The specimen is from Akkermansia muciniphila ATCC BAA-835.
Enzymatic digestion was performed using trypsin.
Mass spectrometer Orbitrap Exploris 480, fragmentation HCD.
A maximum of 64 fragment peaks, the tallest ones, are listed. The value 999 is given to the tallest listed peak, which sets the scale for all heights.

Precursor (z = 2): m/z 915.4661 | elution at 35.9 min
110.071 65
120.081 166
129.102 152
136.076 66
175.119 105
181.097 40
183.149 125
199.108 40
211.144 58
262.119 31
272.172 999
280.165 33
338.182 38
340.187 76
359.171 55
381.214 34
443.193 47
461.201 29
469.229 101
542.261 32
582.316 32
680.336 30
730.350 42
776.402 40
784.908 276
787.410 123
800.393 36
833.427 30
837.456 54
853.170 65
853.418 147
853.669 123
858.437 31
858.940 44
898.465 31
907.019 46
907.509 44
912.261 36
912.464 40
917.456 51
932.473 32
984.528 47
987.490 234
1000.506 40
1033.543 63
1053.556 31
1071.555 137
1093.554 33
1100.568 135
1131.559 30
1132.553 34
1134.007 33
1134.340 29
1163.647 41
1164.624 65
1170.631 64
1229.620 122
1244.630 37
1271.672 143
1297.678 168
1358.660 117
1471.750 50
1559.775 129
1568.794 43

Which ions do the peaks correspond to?
120.081 = immonium F | 136.076 = immonium Y | 175.119 = y1 | 262.119 = b3 | 338.182 = y2 | 340.187 = int PIE | 359.171 = b4 | 469.229 = int PIEE | 582.316 = int PIEEI | 784.908 = y13 2+ | 787.410 = y6 | 858.437 = y14 2+ | 858.940 = y14 2+ M+1 | 987.490 = y8 | 1100.568 = y9 | 1229.620 = y10 | 1358.660 = y11 | 1471.750 = y12 | 1568.794 = y13

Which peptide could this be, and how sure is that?
1. GGFPIEEIAEGTYKYR, 90%
Probable second peptide in the scan: FDPTVTVSFHLTVDPR (2+), giving 272.172 = y2 | 461.201 = b4 | 837.456 = y7 | 984.528 = y8 | 1071.555 = y9 | 1170.631 = y10 | 1244.630 = b11 | 1271.672 = y11 | 1559.775 = b14